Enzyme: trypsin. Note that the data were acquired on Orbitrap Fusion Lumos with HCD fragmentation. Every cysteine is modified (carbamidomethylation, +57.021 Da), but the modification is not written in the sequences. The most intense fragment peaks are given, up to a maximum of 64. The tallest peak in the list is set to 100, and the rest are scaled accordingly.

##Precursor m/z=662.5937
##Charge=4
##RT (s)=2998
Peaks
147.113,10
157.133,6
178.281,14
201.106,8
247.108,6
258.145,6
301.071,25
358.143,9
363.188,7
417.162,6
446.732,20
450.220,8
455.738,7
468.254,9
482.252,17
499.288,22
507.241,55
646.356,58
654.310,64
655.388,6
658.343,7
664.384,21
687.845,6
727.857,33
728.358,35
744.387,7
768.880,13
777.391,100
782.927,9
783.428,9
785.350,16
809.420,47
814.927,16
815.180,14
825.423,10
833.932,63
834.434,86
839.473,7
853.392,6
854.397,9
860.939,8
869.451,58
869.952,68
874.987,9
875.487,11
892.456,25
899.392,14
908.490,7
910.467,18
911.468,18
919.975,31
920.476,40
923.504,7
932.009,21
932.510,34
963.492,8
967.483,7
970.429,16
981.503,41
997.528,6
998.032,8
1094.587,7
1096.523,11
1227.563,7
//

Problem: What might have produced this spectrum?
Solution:
- KQEIFYTAIVNRTIANMFGSSEK (confidence 0.99)

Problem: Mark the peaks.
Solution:
y14 2+: 777.391
y15 2+ iso1: 834.434
y16 2+ iso1: 869.952
y6: 654.310
y15 2+: 833.932
b5: 646.356
y16 2+: 869.451
y5: 507.241
b6: 809.420
b8: 981.503
y17 2+ iso1: 920.476
y13 2+ iso1: 728.358
b16 2+ iso1: 932.510
y13 2+: 727.857
y17 2+: 919.975
b7-H2O: 892.456
b4: 499.288
b16 2+: 932.009
b7-H2O 2+: 446.732
y17-NH3 2+: 911.468
b7: 910.467
y7: 785.350
y9: 970.429
y8: 899.392
y14-NH3 2+: 768.880
b15 2+ iso1: 875.487
y1: 147.113
y15-NH3 2+: 825.423
b13 2+ iso1: 783.428
b15 2+: 874.987
b13 2+: 782.927
y4: 450.220
y16-NH3 2+: 860.939
b17 2+ iso1: 998.032
b8-H2O: 963.492
y3: 363.188
b7 2+: 455.738
b9: 1094.587
b16-NH3 2+: 923.504
precursor-NH3 4+: 658.343
b14 2+: 839.473
y2-H2O: 258.145
b17 2+: 997.528

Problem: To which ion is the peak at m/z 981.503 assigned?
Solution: m/z 981.503: b8, the first 8 residues (KQEIFYTA), charge 1+.

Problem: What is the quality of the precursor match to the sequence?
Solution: A theoretical m/z of 662.5942 puts the error at -0.7 ppm.